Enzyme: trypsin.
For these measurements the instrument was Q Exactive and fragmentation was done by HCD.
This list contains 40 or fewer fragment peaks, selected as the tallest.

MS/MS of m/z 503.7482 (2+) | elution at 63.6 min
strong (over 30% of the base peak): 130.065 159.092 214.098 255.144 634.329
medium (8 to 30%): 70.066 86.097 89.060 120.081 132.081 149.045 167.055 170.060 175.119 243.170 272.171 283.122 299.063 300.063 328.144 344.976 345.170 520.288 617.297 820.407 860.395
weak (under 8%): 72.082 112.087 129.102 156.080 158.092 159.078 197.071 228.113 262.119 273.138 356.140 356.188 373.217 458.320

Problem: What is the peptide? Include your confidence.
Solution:
- WWNFTPR, probability 99%

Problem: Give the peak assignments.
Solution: 70.066 (imm P), 112.087 (imm R-17), 120.081 (imm F), 158.092 (y1-17), 159.092 (imm W), 175.119 (y1), 255.144 (y2-17), 262.119 (internal NF), 272.171 (y2), 345.170 (a2), 356.188 (y3-17), 373.217 (y3), 520.288 (y4), 617.297 (y5-17), 634.329 (y5), 820.407 (y6)

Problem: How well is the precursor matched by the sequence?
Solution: The theoretical m/z is 503.7483, which gives an error of -0.2 ppm.

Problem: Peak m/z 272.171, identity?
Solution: That peak, m/z 272.171, is y2: the last 2 residues (PR), charge 1+.

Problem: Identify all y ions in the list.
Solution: y1, y2, y3, y4, y5 and y6.

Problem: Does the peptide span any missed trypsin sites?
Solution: No site was missed.